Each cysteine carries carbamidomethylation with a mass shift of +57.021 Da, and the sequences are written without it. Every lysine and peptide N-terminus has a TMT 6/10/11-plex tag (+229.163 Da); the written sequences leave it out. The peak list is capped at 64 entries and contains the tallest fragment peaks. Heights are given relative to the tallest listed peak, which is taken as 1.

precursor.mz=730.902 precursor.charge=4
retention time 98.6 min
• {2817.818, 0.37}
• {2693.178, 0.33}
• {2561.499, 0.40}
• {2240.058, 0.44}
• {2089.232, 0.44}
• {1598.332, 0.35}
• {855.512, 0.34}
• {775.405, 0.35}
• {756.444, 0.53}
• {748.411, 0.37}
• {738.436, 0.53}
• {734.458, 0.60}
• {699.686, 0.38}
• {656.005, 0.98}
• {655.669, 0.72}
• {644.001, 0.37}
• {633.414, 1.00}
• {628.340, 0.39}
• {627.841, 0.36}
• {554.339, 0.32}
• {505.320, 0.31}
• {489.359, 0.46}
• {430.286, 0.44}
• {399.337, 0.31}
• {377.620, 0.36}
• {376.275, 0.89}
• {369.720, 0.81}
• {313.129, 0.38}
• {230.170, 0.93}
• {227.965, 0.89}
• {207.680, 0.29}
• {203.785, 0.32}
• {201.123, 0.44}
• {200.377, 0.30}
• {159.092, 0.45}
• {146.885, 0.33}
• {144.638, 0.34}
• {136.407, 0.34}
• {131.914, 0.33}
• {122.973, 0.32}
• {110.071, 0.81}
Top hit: LSPQTVLGSAGCWADTLSLTGSIK
ID confidence: strong
Molecular formula: C123[13C]8H216N30[15N]2O40S; Monoisotopic mass: 2919.5781 Da; Explained intensity: 31%; Cleavages seen: 7 of 23; Taxon: Drosophila melanogaster; Residues the ladder does not order: L1-S2, P3-T5, L7-L19, G21-S22
Peak identities: y4 = 633.41, tag ion = 230.17, y1 = 376.28, y5 = 734.46, b5-H2O = 738.44, b5 = 756.44, y2 = 489.36, Imm-W = 159.09, b2 = 430.29, b6 = 855.51

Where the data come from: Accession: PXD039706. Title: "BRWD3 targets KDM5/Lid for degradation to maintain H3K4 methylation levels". This sample is of Drosophila melanogaster origin. The sample: material: embryos; time: 18-24 h after egg laying; extract: anti-HA immunoprecipitation; mixed conditions: BRWD3-HA IP and Oregon-R control IP, 3 replicates each. Digest: trypsin. Spectra were recorded on Orbitrap Fusion using HCD fragmentation.